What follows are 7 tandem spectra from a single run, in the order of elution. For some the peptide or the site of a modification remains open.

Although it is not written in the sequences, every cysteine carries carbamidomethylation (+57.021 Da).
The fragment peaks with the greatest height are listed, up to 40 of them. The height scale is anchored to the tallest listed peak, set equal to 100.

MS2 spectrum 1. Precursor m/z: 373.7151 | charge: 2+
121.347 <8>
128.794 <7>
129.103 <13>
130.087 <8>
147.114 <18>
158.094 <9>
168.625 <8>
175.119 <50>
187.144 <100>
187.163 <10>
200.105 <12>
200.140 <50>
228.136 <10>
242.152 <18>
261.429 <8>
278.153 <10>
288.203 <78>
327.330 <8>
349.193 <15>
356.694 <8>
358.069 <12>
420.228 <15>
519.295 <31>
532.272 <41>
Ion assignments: y1+ (147.114) | y2+ (278.153) | y3+ (349.193) | y4+ (420.228) | y5+ (519.295) | b2+ (228.136) | y1-H2O+ (129.103) | y1-NH3+ (130.087) | a2+ (200.140) | int VAA (242.152)
Peptide candidates:
  NIVAAMK 90%
Molecular formula: C32H59N9O9S; Error: +0.0 ppm; Cleavages seen: 5 of 6; Protein: Flavin reductase (NADPH) (BLVRB, P30043); Residues the ladder does not order: N1-I2

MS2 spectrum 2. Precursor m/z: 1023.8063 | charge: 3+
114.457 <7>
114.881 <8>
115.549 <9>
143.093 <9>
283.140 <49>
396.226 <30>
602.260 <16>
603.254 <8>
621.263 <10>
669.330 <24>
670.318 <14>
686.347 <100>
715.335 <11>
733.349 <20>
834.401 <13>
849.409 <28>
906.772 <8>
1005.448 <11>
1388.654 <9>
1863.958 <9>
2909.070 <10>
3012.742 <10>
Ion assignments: no assignments
Peptide candidates: unassigned

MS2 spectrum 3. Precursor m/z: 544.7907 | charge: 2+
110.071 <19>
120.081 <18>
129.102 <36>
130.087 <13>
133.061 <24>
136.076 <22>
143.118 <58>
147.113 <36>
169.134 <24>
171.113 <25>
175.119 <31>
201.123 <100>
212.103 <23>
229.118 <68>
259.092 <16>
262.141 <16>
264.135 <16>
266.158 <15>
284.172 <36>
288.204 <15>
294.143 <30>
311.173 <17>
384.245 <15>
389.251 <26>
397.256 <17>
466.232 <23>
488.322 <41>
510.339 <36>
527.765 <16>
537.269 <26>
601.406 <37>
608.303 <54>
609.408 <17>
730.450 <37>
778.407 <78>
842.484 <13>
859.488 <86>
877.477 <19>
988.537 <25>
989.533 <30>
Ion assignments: y1+ (147.113) | y2+ (262.141) | y4+ (466.232) | y5+ (537.269) | y6+ (608.303) | y8+ (778.407) | y9+ (877.477) | b2+ (212.103) | b3+ (311.173) | y1-H2O+ (129.102) | y1-NH3+ (130.087) | b3-NH3+ (294.143) | Imm-F (120.081)
Peptide candidates:
  NPVGIAAGFDK 99%
Molecular formula: C49H77N13O15; Error: +0.6 ppm; Cleavages seen: 7 of 10; Protein: Dihydroorotate dehydrogenase (quinone), mitochondrial (DHODH, Q02127); Residues the ladder does not order: N1-P2, G4-I5, G8-F9
Likely interfering peptide: VEEEIVTLR/2 at m/z 544.30, with y1+ (175.119) | b2+ (229.118) | y2+ (288.204) | y3+ (389.251) | y4+ (488.322) | y5+ (601.406) | y6+ (730.450) | y7+ (859.488) | y8+ (988.537)

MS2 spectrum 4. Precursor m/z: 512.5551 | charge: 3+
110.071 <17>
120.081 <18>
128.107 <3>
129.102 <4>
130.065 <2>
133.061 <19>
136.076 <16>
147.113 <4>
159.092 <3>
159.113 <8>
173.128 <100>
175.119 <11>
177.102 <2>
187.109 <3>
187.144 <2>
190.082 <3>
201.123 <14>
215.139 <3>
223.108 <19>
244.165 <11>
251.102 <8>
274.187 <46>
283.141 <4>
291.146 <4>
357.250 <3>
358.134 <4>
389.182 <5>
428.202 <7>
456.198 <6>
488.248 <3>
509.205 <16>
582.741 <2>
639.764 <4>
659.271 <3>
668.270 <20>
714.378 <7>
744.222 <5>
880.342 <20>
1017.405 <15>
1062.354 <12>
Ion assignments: no assignments
Peptide candidates: unknown

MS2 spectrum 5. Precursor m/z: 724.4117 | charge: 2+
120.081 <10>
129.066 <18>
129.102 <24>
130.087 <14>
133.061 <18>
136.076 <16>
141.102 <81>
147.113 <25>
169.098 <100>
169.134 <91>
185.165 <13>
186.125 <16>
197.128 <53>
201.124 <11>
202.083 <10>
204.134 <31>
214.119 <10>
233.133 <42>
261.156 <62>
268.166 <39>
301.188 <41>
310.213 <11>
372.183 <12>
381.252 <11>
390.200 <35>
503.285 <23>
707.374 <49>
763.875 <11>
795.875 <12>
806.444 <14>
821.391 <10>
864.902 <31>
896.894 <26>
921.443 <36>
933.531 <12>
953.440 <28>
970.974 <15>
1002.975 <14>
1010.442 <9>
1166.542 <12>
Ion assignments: no assignments
Peptide candidates: no peptide assigned

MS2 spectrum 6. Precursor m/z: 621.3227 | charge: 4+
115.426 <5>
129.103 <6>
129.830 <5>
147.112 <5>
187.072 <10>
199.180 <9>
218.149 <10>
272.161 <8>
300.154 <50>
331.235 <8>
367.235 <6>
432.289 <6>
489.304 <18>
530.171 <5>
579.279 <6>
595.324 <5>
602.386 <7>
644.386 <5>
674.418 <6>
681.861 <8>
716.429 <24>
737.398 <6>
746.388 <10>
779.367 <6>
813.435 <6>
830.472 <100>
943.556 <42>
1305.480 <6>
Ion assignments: no assignments
Peptide candidates: not identified
Several fragments fit a peptide of similar m/z: ADLINNLGTIAK/2 at m/z 621.86, with y1+ (147.112) | b2+ (187.072) | y2+ (218.149) | b3+ (300.154) | y3+ (331.235) | y5+ (489.304) | y6+ (602.386) | y7+ (716.429) | y8+ (830.472) | y9+ (943.556)

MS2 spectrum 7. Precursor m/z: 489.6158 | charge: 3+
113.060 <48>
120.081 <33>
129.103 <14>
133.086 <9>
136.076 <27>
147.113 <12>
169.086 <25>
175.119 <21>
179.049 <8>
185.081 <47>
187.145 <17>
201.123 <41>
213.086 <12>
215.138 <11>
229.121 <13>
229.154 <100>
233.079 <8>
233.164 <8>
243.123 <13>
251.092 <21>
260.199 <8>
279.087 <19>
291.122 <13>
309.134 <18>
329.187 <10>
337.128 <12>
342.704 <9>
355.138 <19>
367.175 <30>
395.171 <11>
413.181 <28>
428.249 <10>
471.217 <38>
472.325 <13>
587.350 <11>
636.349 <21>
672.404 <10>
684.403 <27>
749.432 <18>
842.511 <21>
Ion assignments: no assignments
Peptide candidates: none found

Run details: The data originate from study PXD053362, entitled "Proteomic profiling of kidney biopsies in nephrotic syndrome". The sample was obtained from Homo sapiens. Proteolysis was carried out with trypsin. Note that the data were acquired on Orbitrap Exploris 480 with HCD fragmentation.